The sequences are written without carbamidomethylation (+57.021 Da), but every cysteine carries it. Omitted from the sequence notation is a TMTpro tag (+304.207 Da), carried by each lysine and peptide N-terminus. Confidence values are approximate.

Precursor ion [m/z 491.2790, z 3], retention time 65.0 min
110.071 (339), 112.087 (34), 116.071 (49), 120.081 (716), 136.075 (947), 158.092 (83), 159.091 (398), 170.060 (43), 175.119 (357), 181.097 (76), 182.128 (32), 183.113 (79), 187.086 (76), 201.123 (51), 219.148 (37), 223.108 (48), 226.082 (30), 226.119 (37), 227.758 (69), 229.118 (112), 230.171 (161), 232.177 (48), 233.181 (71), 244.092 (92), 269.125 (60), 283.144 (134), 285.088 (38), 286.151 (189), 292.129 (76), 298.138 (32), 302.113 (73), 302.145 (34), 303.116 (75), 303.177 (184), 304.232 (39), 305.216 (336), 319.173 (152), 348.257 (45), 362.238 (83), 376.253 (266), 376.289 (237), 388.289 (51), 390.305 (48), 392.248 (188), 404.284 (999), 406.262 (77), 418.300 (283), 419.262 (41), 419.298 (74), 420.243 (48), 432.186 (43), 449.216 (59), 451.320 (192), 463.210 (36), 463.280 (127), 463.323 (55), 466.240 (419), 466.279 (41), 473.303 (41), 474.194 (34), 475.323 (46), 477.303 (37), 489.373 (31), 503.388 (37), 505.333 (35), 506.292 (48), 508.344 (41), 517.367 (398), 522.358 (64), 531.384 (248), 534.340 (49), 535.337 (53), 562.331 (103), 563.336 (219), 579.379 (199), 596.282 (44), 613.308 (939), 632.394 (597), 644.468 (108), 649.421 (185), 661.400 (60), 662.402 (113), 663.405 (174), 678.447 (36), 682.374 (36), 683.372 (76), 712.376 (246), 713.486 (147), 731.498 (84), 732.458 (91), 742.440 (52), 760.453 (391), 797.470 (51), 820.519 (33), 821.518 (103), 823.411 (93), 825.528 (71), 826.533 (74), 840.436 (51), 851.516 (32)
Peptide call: VLDQVFYQR
How sure: 99%
Other possibilities: -
PTMs: only the fixed ones
Formula: C62[13C]7H107N15[15N]2O18
Backbone bonds with an ion: 8 of 8
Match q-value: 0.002
Organism: Homo sapiens
Observed mass: 1470.815 Da
Fragment assignments:
imm. R-NH3	112.087
imm. F	120.081
imm. Y	136.075
y1-NH3	158.092
y1	175.119
LD-CO internal	201.123
LD internal	229.118
DQ internal	244.092
y2-NH3	286.151
YQ internal	292.129
y2	303.177
cleaved tag	305.216
a1	376.289
b1	404.284
y3-NH3	449.216
y3	466.240
a2	489.373
b2	517.367
y4-NH3	596.282
y4	613.308
b3	632.394
y5	712.376
a4	732.458
b4-H2O	742.440
b4	760.453
y6-NH3	823.411
y6	840.436

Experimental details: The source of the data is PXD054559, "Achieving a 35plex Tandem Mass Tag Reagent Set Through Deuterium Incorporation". The biological source of the sample is Homo sapiens. Sample conditions: material: cells. The proteins had been digested by trypsin. Fragmentation type: HCD.